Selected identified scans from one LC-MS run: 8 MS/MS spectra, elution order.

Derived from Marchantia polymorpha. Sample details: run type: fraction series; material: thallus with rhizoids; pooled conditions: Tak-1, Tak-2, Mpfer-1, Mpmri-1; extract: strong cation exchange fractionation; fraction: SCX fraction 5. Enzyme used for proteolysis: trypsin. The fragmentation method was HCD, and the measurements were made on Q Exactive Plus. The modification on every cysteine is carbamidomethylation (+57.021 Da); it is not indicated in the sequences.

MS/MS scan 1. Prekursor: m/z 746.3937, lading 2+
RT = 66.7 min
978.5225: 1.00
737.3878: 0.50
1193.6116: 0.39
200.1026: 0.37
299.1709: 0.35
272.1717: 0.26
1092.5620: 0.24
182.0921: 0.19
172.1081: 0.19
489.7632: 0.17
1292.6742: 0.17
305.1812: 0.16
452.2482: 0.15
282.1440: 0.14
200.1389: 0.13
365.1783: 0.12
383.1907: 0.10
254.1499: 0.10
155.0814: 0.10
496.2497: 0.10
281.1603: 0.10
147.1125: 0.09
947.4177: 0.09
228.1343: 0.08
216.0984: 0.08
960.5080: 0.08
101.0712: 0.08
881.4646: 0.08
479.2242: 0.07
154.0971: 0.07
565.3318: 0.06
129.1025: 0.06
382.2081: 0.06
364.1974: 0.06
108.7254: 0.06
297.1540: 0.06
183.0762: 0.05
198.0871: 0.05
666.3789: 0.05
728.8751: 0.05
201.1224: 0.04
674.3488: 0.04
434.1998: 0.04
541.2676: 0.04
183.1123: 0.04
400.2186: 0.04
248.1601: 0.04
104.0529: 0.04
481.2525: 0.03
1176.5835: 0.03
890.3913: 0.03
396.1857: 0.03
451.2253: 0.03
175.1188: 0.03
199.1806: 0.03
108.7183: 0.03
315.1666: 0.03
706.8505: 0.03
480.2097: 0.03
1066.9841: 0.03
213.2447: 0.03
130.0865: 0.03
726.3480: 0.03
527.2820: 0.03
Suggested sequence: QAVTNPTNTLFGTK
Confidence in the match: 99%
Elemental formula: C65H106N18O22; Protein: Uncharacterized protein (AXG93_1962s1700, A0A176WF98); Protein's organism: Marchantia polymorpha
Fragment assignments: 147.1125 (y1), 248.1601 (y2), 305.1812 (y3), 452.2482 (y4), 565.3318 (y5), 666.3789 (y6), 881.4646 (y8), 978.5225 (y9), 489.7632 (y9^2+), 1092.5620 (y10), 1193.6116 (y11), 1292.6742 (y12), 200.1026 (b2), 299.1709 (b3), 400.2186 (b4), 129.1025 (y1-18), 130.0865 (y1-17), 960.5080 (y9-18), 481.2525 (y9-17^2+), 1176.5835 (y11-17), 182.0921 (b2-18), 183.0762 (b2-17), 281.1603 (b3-18), 282.1440 (b3-17), 382.2081 (b4-18), 383.1907 (b4-17), 496.2497 (b5-18), 101.0712 (a1), 172.1081 (a2), 737.3878 (prec-18^2+), 183.1123 (VT-18 internal), 198.0871 (TN-18 internal), 201.1224 (VT internal), 216.0984 (TN internal), 297.1540 (VTN-18 internal), 315.1666 (VTN internal), 527.2820 (PTNTL internal), 674.3488 (PTNTLF internal)

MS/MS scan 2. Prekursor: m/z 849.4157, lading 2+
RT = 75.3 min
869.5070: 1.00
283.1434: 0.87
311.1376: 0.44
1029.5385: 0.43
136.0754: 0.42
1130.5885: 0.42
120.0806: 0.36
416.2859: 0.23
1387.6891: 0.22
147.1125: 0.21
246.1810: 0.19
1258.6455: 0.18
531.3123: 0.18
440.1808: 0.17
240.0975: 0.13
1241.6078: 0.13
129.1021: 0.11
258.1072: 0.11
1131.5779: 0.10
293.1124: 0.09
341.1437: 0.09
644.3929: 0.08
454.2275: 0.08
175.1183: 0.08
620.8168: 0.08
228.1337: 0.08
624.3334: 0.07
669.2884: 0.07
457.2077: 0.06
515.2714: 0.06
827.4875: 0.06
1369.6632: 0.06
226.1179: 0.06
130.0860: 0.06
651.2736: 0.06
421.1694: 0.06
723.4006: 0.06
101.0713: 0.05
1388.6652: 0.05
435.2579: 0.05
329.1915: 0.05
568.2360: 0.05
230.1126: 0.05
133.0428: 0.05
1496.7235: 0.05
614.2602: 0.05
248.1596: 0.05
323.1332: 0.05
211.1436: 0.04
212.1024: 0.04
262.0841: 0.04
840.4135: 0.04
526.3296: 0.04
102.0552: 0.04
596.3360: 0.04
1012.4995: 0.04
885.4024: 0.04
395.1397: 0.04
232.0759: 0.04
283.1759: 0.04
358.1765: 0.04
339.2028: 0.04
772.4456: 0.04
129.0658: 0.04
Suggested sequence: FYEQTCPQLDGIVK
Confidence in the match: 99%
Elemental formula: C76H116N18O24S; Protein: Peroxidase (AXG93_3698s1040, A0A176VXC1); Protein's organism: Marchantia polymorpha
Fragment assignments: 147.1125 (y1), 246.1810 (y2), 416.2859 (y4), 531.3123 (y5), 644.3929 (y6), 869.5070 (y8), 435.2579 (y8^2+), 1029.5385 (y9), 515.2714 (y9^2+), 1130.5885 (y10), 1258.6455 (y11), 1387.6891 (y12), 311.1376 (b2), 440.1808 (b3), 568.2360 (b4), 669.2884 (b5), 129.1021 (y1-18), 130.0860 (y1-17), 1241.6078 (y11-17), 620.8168 (y11-18^2+), 1369.6632 (y12-18), 651.2736 (b5-18), 283.1434 (a2), 840.4135 (prec-18^2+), 212.1024 (QT-18 internal), 226.1179 (PQ internal), 230.1126 (QT internal), 240.0975 (EQ-18 internal), 258.1072 (EQ internal), 262.0841 (TC internal), 293.1124 (YE internal), 339.2028 (PQL internal), 421.1694 (YEQ internal), 454.2275 (PQLD internal), 624.3334 (PQLDGI internal), 101.0713 (imm(Q)), 102.0552 (imm(E)), 120.0806 (imm(F)), 133.0428 (imm(C(cam))), 136.0754 (imm(Y))

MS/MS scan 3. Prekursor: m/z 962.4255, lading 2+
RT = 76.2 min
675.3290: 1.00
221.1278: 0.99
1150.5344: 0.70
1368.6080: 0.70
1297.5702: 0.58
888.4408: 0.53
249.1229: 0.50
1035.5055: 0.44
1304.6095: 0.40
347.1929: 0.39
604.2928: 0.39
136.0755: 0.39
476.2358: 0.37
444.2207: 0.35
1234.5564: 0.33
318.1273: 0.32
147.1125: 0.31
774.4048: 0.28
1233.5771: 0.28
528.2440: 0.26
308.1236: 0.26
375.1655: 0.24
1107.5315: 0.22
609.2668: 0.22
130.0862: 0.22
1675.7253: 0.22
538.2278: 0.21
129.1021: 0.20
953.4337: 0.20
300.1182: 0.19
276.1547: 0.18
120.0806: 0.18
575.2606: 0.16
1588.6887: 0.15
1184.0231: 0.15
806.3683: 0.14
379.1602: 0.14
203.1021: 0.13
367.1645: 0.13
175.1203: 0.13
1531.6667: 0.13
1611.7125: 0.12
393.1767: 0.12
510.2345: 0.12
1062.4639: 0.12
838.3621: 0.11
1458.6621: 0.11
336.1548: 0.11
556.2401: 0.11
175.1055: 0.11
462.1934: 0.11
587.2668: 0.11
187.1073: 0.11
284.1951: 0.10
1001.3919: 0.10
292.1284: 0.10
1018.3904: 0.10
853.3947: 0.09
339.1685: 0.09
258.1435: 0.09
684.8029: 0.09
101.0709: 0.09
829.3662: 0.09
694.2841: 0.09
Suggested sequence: TFSGYAM(ox)DFNVAQEAEK
Confidence in the match: 99%
Elemental formula: C84H122N20O30S
Fragment assignments: 147.1125 (y1), 276.1547 (y2), 347.1929 (y3), 476.2358 (y4), 604.2928 (y5), 675.3290 (y6), 774.4048 (y7), 888.4408 (y8), 1035.5055 (y9), 1150.5344 (y10), 1297.5702 (y11), 1368.6080 (y12), 684.8029 (y12^2+), 1531.6667 (y13), 1588.6887 (y14), 1675.7253 (y15), 838.3621 (y15^2+), 249.1229 (b2), 336.1548 (b3), 393.1767 (b4), 556.2401 (b5), 129.1021 (y1-18), 130.0862 (y1-17), 258.1435 (y2-18), 587.2668 (y5-17), 1233.5771 (y11-64), 1304.6095 (y12-64), 806.3683 (y15-64^2+), 829.3662 (y15-18^2+), 375.1655 (b4-18), 538.2278 (b5-18), 609.2668 (b6-18), 1018.3904 (b9-18), 221.1278 (a2), 528.2440 (a5), 292.1284 (FSG internal), 308.1236 (SGY internal), 379.1602 (SGYA internal), 101.0709 (imm(Q)), 120.0806 (imm(F)), 136.0755 (imm(Y))

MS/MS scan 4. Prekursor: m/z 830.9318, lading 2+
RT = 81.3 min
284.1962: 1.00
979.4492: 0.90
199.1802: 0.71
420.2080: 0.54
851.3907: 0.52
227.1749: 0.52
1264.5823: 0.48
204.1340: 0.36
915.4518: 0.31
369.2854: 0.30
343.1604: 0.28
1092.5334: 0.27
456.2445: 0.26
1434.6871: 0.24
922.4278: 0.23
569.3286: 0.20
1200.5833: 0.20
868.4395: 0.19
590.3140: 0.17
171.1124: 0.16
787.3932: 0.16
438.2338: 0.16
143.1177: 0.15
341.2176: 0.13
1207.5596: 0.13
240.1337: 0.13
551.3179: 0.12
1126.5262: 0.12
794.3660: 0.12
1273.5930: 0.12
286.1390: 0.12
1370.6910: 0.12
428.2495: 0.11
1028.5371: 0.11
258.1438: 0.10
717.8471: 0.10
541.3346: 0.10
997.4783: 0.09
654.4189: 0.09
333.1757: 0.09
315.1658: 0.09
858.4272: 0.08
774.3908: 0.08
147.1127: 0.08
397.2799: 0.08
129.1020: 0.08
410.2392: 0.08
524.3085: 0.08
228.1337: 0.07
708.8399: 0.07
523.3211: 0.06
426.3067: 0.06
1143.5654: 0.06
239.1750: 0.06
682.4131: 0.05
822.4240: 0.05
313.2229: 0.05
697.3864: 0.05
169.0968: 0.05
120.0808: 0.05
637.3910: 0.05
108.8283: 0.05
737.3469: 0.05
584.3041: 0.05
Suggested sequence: ILGLGDLGAGGM(ox)GISEGK
Confidence in the match: 99%
Elemental formula: C70H121N19O25S
Fragment assignments: 147.1127 (y1), 204.1340 (y2), 333.1757 (y3), 420.2080 (y4), 590.3140 (y6), 737.3469 (y7), 794.3660 (y8), 851.3907 (y9), 922.4278 (y10), 979.4492 (y11), 1092.5334 (y12), 1207.5596 (y13), 1264.5823 (y14), 1434.6871 (y16), 717.8471 (y16^2+), 774.3908 (y17^2+), 227.1749 (b2), 284.1962 (b3), 397.2799 (b4), 569.3286 (b6), 682.4131 (b7), 129.1020 (y1-18), 315.1658 (y3-18), 787.3932 (y9-64), 858.4272 (y10-64), 915.4518 (y11-64), 1028.5371 (y12-64), 1143.5654 (y13-64), 1200.5833 (y14-64), 1370.6910 (y16-64), 708.8399 (y16-18^2+), 551.3179 (b6-18), 199.1802 (a2), 369.2854 (a4), 541.3346 (a6), 654.4189 (a7), 822.4240 (prec-17^2+), 143.1177 (LG-28 internal), 171.1124 (LG internal), 228.1337 (GLG internal), 240.1337 (GIS-18 internal), 258.1438 (GIS internal), 286.1390 (LGD internal), 341.2176 (LGLG internal), 343.1604 (GLGD internal)

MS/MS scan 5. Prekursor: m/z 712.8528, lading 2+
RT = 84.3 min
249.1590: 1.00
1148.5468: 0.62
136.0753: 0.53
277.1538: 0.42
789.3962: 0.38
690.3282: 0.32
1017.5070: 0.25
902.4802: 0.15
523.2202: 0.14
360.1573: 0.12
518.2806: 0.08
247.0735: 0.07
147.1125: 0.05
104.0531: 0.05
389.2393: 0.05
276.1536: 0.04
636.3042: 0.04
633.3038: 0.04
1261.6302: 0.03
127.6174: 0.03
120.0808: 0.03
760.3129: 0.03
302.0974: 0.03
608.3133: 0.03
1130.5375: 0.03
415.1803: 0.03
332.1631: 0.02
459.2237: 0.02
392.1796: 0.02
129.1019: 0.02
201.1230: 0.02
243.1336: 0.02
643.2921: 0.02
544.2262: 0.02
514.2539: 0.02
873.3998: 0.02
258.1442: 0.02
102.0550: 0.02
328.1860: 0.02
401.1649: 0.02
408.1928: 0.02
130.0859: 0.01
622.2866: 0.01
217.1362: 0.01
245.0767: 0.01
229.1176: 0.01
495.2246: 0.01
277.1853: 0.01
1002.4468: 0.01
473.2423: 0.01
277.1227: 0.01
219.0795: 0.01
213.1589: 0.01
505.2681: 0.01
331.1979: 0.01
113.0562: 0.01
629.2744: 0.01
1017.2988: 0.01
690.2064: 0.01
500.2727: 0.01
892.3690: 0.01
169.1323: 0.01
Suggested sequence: YIMDIVGDELEK
Confidence in the match: 99%
Elemental formula: C63H101N13O22S
Fragment assignments: 147.1125 (y1), 276.1536 (y2), 389.2393 (y3), 518.2806 (y4), 633.3038 (y5), 690.3282 (y6), 789.3962 (y7), 902.4802 (y8), 1017.5070 (y9), 1148.5468 (y10), 1261.6302 (y11), 277.1538 (b2), 408.1928 (b3), 523.2202 (b4), 636.3042 (b5), 129.1019 (y1-18), 130.0859 (y1-17), 258.1442 (y2-18), 500.2727 (y4-18), 1130.5375 (y10-18), 249.1590 (a2), 495.2246 (a4), 608.3133 (a5), 201.1230 (DI-28 internal), 213.1589 (IV internal), 219.0795 (MD-28 internal), 229.1176 (DI internal), 243.1336 (EL internal), 245.0767 (DE internal), 247.0735 (MD internal), 302.0974 (GDE internal), 328.1860 (DIV internal), 360.1573 (IMD internal), 401.1649 (VGDE internal), 415.1803 (GDEL internal), 459.2237 (MDIV internal), 473.2423 (IMDI internal), 102.0550 (imm(E)), 104.0531 (imm(M)), 136.0753 (imm(Y))

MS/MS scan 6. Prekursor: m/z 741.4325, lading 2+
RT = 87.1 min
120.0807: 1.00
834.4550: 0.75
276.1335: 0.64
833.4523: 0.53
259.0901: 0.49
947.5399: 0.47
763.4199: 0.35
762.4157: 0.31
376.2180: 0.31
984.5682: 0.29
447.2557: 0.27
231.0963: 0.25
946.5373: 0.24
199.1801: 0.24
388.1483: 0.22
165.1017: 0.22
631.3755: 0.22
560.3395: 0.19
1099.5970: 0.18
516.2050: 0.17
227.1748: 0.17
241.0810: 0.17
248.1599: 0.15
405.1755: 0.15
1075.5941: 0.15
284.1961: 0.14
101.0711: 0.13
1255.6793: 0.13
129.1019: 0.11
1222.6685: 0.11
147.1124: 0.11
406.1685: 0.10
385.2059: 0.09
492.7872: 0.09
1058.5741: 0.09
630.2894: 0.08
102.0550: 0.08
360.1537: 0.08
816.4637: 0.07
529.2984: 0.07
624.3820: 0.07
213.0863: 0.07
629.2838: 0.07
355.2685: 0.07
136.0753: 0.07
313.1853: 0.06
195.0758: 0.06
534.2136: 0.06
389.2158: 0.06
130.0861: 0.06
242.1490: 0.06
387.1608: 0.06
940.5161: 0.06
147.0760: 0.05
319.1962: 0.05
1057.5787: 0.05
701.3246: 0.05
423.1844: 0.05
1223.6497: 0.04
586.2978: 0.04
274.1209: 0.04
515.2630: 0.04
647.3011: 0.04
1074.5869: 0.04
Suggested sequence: ILGVDPASGLEVALK
Confidence in the match: 90%
Elemental formula: C67H116N16O21; Protein: DNA topoisomerase (MARPO_0025s0095, A0A2R6XBA7); Protein's organism: Marchantia polymorpha
Fragment assignments: 147.1124 (y1), 984.5682 (y10), 492.7872 (y10^2+), 1099.5970 (y11), 1255.6793 (y13), 227.1748 (b2), 284.1961 (b3), 1222.6685 (b13), 129.1019 (y1-18), 130.0861 (y1-17), 199.1801 (a2), 102.0550 (imm(E))
Probable co-eluting peptide: EEFQLAMALAGATK (2+, m/z 740.38): 248.1599 (y2), 259.0901 (b2), 319.1962 (y3), 376.2180 (y4), 447.2557 (y5), 560.3395 (y6), 631.3755 (y7), 647.3011 (b5), 762.4157 (y8), 833.4523 (y9), 946.5373 (y10)

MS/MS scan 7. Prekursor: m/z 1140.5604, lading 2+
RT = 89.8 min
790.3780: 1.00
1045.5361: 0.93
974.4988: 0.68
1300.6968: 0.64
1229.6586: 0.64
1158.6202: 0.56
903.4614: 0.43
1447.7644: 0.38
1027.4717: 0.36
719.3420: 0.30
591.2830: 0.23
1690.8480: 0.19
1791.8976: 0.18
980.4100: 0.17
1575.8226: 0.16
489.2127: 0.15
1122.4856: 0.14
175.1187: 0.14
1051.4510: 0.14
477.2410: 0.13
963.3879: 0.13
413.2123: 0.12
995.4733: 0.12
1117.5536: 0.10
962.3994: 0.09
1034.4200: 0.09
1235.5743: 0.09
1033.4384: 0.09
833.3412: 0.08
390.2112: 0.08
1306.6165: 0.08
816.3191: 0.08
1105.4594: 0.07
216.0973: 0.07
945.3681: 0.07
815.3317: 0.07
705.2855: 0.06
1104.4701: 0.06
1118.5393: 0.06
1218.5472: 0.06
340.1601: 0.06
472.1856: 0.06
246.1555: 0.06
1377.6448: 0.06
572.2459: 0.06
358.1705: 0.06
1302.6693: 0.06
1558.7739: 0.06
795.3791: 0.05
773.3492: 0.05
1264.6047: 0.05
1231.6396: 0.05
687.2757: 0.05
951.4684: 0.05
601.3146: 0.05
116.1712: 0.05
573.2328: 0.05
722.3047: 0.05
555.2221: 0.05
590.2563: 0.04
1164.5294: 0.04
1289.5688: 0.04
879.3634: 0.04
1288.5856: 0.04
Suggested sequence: AATNMTDQFAALAAIAQNSGSAR
Confidence in the match: 99%
Elemental formula: C94H154N30O34S; Protein: Peptidase M1 leukotriene A4 hydrolase/aminopeptidase C-terminal domain-containing protein (AXG93_3102s1340, A0A176W8A8); Protein's organism: Marchantia polymorpha
Fragment assignments: 175.1187 (y1), 246.1555 (y2), 390.2112 (y4), 477.2410 (y5), 591.2830 (y6), 719.3420 (y7), 790.3780 (y8), 903.4614 (y9), 974.4988 (y10), 1045.5361 (y11), 1158.6202 (y12), 1229.6586 (y13), 1300.6968 (y14), 1447.7644 (y15), 1575.8226 (y16), 1690.8480 (y17), 1791.8976 (y18), 358.1705 (b4), 489.2127 (b5), 590.2563 (b6), 705.2855 (b7), 833.3412 (b8), 980.4100 (b9), 1051.4510 (b10), 1122.4856 (b11), 1235.5743 (b12), 1306.6165 (b13), 1377.6448 (b14), 773.3492 (y8-17), 340.1601 (b4-18), 472.1856 (b5-17), 572.2459 (b6-18), 573.2328 (b6-17), 687.2757 (b7-18), 815.3317 (b8-18), 816.3191 (b8-17), 962.3994 (b9-18), 963.3879 (b9-17), 1033.4384 (b10-18), 1034.4200 (b10-17), 1104.4701 (b11-18), 1105.4594 (b11-17), 1218.5472 (b12-17), 1288.5856 (b13-18), 216.0973 (TN internal)

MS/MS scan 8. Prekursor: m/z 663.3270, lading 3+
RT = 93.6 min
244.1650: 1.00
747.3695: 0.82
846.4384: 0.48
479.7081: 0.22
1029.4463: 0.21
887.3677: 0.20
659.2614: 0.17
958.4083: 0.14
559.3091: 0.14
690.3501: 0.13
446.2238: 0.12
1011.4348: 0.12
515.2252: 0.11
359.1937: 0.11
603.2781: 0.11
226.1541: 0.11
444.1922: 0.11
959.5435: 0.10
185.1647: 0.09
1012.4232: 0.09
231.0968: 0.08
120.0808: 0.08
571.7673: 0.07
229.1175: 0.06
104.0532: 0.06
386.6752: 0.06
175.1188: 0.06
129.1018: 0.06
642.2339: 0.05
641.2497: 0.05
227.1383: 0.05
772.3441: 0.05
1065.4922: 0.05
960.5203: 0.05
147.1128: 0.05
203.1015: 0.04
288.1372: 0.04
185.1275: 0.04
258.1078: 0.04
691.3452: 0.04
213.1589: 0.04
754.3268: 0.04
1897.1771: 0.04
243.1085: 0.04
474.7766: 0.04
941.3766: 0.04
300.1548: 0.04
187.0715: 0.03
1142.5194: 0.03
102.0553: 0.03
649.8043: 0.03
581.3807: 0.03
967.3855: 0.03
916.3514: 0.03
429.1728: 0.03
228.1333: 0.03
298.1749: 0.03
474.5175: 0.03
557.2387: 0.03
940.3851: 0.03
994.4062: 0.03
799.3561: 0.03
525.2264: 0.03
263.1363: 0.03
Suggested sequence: TENQDAIDAAIVGMLSDPK
Confidence in the match: 99%
Elemental formula: C83H138N22O32S
Fragment assignments: 147.1128 (y1), 244.1650 (y2), 359.1937 (y3), 446.2238 (y4), 559.3091 (y5), 690.3501 (y6), 747.3695 (y7), 846.4384 (y8), 231.0968 (b2), 659.2614 (b6), 772.3441 (b7), 887.3677 (b8), 958.4083 (b9), 1029.4463 (b10), 129.1018 (y1-18), 226.1541 (y2-18), 227.1383 (y2-17), 641.2497 (b6-18), 642.2339 (b6-17), 941.3766 (b9-17), 1011.4348 (b10-18), 1012.4232 (b10-17), 203.1015 (a2), 185.1275 (AI internal), 185.1647 (IV-28 internal), 187.0715 (DA internal), 213.1589 (IV internal), 229.1175 (ID internal), 243.1085 (NQ internal), 258.1078 (DAA internal), 288.1372 (VGM internal), 300.1548 (DAI internal), 429.1728 (NQDA internal), 102.0553 (imm(E)), 104.0532 (imm(M))